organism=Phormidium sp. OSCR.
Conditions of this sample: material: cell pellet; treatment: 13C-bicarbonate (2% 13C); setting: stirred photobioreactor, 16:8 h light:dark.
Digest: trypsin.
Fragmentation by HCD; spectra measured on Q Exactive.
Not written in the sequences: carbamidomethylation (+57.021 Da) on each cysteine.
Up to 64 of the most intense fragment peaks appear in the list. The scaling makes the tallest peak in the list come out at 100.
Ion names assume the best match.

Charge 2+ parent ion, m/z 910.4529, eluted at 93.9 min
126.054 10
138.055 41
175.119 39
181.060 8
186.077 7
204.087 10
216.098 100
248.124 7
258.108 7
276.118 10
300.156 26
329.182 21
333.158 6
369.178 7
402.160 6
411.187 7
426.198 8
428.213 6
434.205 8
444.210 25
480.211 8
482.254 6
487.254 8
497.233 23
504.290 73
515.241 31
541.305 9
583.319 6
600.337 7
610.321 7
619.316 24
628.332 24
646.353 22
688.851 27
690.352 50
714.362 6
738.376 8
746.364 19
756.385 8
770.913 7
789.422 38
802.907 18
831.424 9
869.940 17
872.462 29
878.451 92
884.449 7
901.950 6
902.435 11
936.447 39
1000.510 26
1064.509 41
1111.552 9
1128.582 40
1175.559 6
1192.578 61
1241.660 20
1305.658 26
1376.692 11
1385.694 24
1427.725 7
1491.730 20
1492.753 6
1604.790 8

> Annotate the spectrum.
175.119 y1, 504.290 y4, 619.316 y5, 690.352 y6, 789.422 y7, 936.447 y8, 1064.509 y9, 1192.578 y10, 1305.658 y11, 1376.692 y12, 688.851 y12^2+, 1491.730 y13, 746.364 y13^2+, 1604.790 y14, 802.907 y14^2+, 216.098 b2, 329.182 b3, 444.210 b4, 515.241 b5, 628.332 b6, 756.385 b7, 884.449 b8, 872.462 y8-CH4SO, 1000.510 y9-CH4SO, 1128.582 y10-CH4SO, 1175.559 y10-NH3, 1241.660 y11-CH4SO, 1427.725 y13-CH4SO, 714.362 y13-CH4SO^2+, 426.198 b4-H2O, 497.233 b5-H2O, 610.321 b6-H2O, 738.376 b7-H2O, 487.254 a5, 600.337 a6, 878.451 precursor-CH4SO^2+, 901.950 precursor-NH3^2+, 300.156 LDA internal, 428.213 QLDA internal

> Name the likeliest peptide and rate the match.
SQLDALQQM(ox)VADSNKR
Posterior probability: 99%
Not ruled out: none in contention

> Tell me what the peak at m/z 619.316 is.
The peak at m/z 619.316 is assigned to y5, which represents the last 5 residues (DSNKR), charge 1+.